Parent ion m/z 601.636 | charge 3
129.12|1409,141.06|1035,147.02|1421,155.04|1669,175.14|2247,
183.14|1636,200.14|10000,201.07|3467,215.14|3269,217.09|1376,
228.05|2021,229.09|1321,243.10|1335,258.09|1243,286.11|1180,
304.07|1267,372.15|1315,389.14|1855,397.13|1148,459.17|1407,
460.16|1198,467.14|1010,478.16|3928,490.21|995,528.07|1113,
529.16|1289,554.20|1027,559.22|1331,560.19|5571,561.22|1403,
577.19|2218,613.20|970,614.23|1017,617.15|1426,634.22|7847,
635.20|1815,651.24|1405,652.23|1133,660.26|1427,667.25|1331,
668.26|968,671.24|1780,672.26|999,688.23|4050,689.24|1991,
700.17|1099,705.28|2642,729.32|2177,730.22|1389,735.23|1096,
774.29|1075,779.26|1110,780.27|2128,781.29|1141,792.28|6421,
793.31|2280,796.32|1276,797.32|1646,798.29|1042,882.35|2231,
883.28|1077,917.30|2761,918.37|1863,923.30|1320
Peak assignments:
| m/z | ion |
|---|---|
| 147.02 | y1 |
| 389.14 | y3 |
| 651.24 | y5 |
| 780.27 | y6 |
| 917.30 | y7 |
| 459.17 | y7++ |
| 559.22 | y9++ |
| 667.25 | y11++ |
| 228.05 | b2 |
| 258.09 | y2-NH3 |
| 372.15 | y3-NH3 |
| 634.22 | y5-NH3 |
| 554.20 | b5-NH3 |
| 200.14 | a2 |
| 635.20 | y5-NH3 isotope |
| 781.29 | y6 isotope |
| 918.37 | y7 isotope |
Peptide matches:
* NIEITDSIHEYVNQK [99%]
Modifications: none; Formula: C78H123N21O28; Explained intensity: 33%; Cleavages seen: 8 of 14; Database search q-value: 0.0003; Precursor neutral mass: 1801.886 Da

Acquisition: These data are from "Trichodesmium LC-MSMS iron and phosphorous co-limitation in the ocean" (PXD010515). Taxon: Trichodesmium erythraeum IMS101. Sample details: strain: IMS101. Enzyme: trypsin. The data come from Orbitrap Fusion. Fragment tolerance: 0.5 m/z.